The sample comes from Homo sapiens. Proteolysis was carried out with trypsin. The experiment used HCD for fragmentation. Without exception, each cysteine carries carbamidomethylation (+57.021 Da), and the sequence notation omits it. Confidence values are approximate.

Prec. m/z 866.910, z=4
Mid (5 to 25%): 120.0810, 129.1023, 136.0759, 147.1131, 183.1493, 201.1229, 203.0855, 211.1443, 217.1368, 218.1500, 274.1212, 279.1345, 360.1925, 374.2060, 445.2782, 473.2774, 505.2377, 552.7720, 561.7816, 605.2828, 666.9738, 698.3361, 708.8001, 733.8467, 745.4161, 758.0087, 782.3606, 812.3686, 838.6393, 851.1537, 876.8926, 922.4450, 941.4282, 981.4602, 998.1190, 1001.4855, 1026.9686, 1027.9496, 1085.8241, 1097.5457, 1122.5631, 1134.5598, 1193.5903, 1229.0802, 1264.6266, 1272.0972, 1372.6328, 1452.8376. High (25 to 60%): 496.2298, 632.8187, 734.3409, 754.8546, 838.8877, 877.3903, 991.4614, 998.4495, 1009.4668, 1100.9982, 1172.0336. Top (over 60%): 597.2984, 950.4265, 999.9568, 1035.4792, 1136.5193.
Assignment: PLYVTM(ox)GSGSLAAMAVFEDKFRPDMEEEEAK
Estimated confidence: moderate, 65%
Competing matches: LPYVTM(ox)GSGSLAAMAVFEDKFRPDMEEEEAK, very low, 10%; something unlisted, very low, 25%
These differ by one swap of neighbours.
Neutral mass: 3463.611 Da
Annotated peaks for the first candidate: 1035.4792 -> y17²⁺, 950.4265 -> y15²⁺, 999.9568 -> y16²⁺, 1136.5193 -> y19²⁺, 1100.9982 -> y18²⁺, 1172.0336 -> y20²⁺, 991.4614 -> b10-H2O, 1009.4668 -> b10, 998.4495 -> y27³⁺ isotope, 734.3409 -> y18³⁺, 754.8546 -> y12²⁺, 877.3903 -> y14²⁺ isotope, 1264.6266 -> b13, 136.0759 -> Y immonium, 374.2060 -> b3, 218.1500 -> y2, 1193.5903 -> b12, 666.9738 -> y16³⁺, 812.3686 -> y13²⁺, 1122.5631 -> b11, 998.1190 -> y27³⁺, 876.8926 -> y14²⁺, 129.1023 -> y1-H2O, 473.2774 -> b4, 758.0087 -> y19³⁺, 1372.6328 -> y25²⁺, 274.1212 -> int(AAM), 183.1493 -> a2, 605.2828 -> y5, 147.1131 -> y1, 445.2782 -> a4, 1272.0972 -> y22²⁺, 922.4450 -> b9, 120.0810 -> F immonium, 941.4282 -> y15-H2O²⁺, 211.1443 -> b2, 1026.9686 -> y17-NH3²⁺, 203.0855 -> int(AM), 201.1229 -> y2-NH3